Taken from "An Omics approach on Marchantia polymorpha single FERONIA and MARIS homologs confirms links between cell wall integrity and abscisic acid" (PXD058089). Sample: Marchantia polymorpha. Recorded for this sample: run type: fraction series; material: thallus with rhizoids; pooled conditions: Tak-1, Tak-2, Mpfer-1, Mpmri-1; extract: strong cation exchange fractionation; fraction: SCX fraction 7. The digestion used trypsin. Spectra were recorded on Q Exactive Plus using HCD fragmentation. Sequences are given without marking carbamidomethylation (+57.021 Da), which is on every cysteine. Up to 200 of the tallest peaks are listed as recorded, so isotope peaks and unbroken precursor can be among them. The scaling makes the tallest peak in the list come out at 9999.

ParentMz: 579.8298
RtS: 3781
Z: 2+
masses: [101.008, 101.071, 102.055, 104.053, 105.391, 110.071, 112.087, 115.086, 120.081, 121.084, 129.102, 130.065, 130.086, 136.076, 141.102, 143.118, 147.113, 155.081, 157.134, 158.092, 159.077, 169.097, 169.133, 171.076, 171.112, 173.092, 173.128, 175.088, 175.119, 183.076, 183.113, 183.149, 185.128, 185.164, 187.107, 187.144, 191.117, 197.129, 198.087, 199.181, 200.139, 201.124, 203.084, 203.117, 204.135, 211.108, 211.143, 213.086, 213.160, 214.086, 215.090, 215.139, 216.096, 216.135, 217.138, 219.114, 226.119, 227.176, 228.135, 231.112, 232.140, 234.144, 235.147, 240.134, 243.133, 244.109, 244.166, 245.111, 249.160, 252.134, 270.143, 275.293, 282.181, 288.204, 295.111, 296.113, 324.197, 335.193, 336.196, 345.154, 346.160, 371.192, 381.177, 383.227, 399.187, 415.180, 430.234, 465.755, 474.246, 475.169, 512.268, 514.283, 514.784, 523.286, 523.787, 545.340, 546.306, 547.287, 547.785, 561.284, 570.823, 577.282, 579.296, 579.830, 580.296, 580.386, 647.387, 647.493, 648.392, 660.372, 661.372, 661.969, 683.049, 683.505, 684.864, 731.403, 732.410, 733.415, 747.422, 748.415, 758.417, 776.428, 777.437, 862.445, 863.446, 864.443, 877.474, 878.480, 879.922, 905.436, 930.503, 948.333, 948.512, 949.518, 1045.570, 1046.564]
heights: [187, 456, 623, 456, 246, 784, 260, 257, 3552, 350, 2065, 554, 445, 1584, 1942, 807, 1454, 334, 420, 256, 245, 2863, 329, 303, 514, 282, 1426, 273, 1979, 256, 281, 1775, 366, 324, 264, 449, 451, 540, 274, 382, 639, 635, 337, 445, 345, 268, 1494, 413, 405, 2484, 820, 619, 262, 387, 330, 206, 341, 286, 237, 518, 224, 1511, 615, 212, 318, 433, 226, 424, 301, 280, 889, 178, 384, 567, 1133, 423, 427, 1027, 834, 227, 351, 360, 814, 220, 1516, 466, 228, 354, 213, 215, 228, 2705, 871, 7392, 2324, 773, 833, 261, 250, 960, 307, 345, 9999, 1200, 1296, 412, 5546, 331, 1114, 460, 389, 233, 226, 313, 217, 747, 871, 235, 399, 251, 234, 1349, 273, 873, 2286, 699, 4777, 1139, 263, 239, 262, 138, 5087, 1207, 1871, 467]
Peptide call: IPATEPYVLR [very strong]
Chemical formula: C54H87N13O15 | Error: +0.5 ppm | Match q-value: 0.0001 | Protein match: Actin-related protein 8 (MARPO_0028s0034, A0A2R6X9F1) | Position in protein: 211-220 | Protein's organism: Marchantia polymorpha | Precursor neutral mass: 1157.645 Da | Order not fixed by the main ion series: P6-V8
Ions assigned: imm E (102.055) | imm R-NH3 (112.087) | imm Y (136.076) | internal PA-CO (141.102) | internal AT-H2O (155.081) | y1-NH3 (158.092) | internal PA (169.097) | internal AT (173.092) | y1 (175.119) | a2 (183.149) | internal VL-CO (185.164) | b2 (211.143) | internal VL (213.160) | internal PAT-H2O (252.134) | internal PAT (270.143) | b3 (282.181) | y2 (288.204) | y5²⁺ (324.197) | b4 (383.227) | internal PATE (399.187) | y7-H2O²⁺ (430.234) | y8-H2O²⁺ (465.755) | b5 (512.268) | y9-H2O²⁺ (514.283) | y9-H2O²⁺ iso1 (514.784) | y9²⁺ (523.286) | y9²⁺ iso1 (523.787) | precursor-H2O²⁺ (570.823) | precursor²⁺ (579.830) | y5 (647.387) | y5 iso1 (648.392) | y6-H2O (758.417) | y6 (776.428) | y6 iso1 (777.437) | y7 (877.474) | y7 iso1 (878.480) | y8-H2O (930.503) | y8 (948.512) | y8 iso1 (949.518) | y9 (1045.570)